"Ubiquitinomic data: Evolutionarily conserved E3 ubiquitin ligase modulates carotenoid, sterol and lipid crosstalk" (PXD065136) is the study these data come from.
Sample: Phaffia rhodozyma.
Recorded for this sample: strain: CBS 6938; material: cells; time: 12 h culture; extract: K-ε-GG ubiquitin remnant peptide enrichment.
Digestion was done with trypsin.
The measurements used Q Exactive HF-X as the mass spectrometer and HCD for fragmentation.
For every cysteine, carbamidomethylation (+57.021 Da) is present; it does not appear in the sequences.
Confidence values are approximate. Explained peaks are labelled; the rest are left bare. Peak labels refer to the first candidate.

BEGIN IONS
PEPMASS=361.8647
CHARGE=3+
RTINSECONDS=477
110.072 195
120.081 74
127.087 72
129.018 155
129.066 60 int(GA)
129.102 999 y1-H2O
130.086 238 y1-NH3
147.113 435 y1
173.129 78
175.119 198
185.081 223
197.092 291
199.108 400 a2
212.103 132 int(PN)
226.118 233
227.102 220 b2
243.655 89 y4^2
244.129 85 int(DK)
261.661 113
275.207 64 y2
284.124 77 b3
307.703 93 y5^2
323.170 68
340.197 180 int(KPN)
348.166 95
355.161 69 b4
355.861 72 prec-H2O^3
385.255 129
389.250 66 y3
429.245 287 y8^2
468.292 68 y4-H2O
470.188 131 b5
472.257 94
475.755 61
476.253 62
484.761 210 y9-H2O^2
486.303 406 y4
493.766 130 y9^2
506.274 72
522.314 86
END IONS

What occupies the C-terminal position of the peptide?
Lysine, i.e. K.

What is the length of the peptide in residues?
Number of residues: 10.

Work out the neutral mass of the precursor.
Taking the proton mass 1.00728 off the m/z and then multiplying by 3 gives 1082.572 Da.

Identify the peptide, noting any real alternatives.
* PEGADKPNKK (confidence 99%)

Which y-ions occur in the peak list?
y1, y2, y3, y4, y5, y8 and y9.

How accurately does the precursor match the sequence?
Referenced to the computed m/z of 361.8646, the error is +0.2 ppm.

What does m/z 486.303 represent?
Assignment for m/z 486.303: y4, i.e. the last 4 residues (PNKK), charge 1+.